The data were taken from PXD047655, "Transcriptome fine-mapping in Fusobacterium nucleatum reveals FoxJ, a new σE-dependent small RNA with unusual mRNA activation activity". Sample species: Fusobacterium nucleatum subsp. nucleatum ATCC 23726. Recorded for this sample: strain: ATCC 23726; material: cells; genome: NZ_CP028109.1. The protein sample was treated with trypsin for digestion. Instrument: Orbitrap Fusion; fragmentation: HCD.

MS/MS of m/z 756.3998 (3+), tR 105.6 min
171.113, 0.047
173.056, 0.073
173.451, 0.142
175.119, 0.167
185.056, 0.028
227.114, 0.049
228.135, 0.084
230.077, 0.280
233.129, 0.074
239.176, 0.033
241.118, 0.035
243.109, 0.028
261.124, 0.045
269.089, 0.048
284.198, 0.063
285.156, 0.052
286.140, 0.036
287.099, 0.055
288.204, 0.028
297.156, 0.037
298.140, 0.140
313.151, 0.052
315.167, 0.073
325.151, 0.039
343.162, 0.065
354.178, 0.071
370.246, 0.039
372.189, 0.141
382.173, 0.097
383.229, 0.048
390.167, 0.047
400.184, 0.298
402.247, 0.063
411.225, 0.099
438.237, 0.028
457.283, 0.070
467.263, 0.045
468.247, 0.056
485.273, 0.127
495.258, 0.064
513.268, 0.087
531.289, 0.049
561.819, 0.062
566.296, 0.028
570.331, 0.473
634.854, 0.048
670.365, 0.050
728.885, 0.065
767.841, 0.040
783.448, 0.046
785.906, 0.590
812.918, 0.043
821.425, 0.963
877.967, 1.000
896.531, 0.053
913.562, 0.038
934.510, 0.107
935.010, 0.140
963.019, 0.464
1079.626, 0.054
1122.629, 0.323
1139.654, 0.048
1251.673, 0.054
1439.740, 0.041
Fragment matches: int(GL) at 171.113, b(2) at 173.056, y(1) at 175.119, int(NI) at 228.135, b(3) at 230.077, int(AGGG) at 243.109, int(LGI) at 284.198, int(GGLG) at 285.156, y(2) at 288.204, a(4) at 315.167, b(4)-H2O at 325.151, b(4) at 343.162, a(5) at 372.189, b(5)-H2O at 382.173, b(5) at 400.184, y(3) at 402.247, y(7)++ at 457.283, a(6) at 485.273, b(6)-H2O at 495.258, b(6) at 513.268, y(4) at 531.289, y(9)-NH3++ at 561.819, y(9)++ at 570.331, y(10)++ at 634.854, y(5)-NH3 at 670.365, y(12)++ at 728.885, y(6)-NH3 at 783.448, y(14)++ at 785.906, y(15)-NH3++ at 812.918, y(15)++ at 821.425, y(16)++ at 877.967, y(7)-NH3 at 896.531, y(7) at 913.562, y(17)++ at 934.510, y(17)++ 13C at 935.010, y(18)++ at 963.019, y(9)-NH3 at 1122.629, y(9) at 1139.654, y(10)-NH3 at 1251.673, y(12)-NH3 at 1439.740
Best match: DGGLGIIAGGGMEPELLRENIR
Assignment confidence: 0.99
Next best: n/a
PTMs: none | Monoisotopic mass: 2266.1740 Da | Precursor mass error: +1.6 ppm | Share of listed intensity explained: 83% | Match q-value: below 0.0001 | From protein: Putative enoyl-[acyl-carrier-protein] reductase II (fabI, D5RC53) | Protein's organism: Fusobacterium nucleatum | Observed mass: 2266.178 Da | Residues whose order the peaks leave open: D1-G2, G11-M12, P14-E15, L16-R18